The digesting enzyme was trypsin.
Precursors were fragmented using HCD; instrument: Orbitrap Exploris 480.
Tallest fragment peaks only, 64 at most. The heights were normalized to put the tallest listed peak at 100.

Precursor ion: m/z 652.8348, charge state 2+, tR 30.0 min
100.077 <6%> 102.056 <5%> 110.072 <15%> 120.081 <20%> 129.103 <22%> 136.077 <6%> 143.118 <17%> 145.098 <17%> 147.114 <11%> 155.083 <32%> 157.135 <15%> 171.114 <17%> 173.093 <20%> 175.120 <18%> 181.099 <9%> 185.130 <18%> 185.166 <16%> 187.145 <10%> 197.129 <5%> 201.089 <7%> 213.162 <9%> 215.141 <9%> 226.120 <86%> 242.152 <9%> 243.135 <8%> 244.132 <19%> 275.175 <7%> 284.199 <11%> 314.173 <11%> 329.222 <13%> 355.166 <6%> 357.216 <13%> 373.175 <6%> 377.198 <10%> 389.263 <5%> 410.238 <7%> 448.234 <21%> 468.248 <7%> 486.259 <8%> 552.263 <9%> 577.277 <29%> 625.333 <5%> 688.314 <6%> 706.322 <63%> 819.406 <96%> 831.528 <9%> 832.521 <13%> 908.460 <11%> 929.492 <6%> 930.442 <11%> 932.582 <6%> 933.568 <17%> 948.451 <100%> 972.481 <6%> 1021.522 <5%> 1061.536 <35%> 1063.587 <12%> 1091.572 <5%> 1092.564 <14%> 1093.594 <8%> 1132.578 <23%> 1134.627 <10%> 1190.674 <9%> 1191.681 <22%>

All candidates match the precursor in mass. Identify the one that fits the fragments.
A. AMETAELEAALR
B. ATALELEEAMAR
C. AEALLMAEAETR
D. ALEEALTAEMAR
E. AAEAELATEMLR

ATALELEEAMAR, choice B.

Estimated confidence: very strong, 99%
Peaks accounted for: 175.12 [y1], 377.20 [y3], 448.23 [y4], 577.28 [y5], 706.32 [y6], 819.41 [y7], 948.45 [y8], 1061.54 [y9], 1132.58 [y10], 173.09 [b2], 244.13 [b3], 357.22 [b4], 486.26 [b5], 688.31 [y6-H2O], 930.44 [y8-H2O], 155.08 [b2-H2O], 226.12 [b3-H2O], 468.25 [b5-H2O], 145.10 [a2], 329.22 [a4], 157.14 [internal AL-CO], 185.13 [internal AL], 201.09 [internal EA], 215.14 [internal LE-CO], 243.14 [internal LE], 314.17 [internal ALE], 102.06 [imm(E)]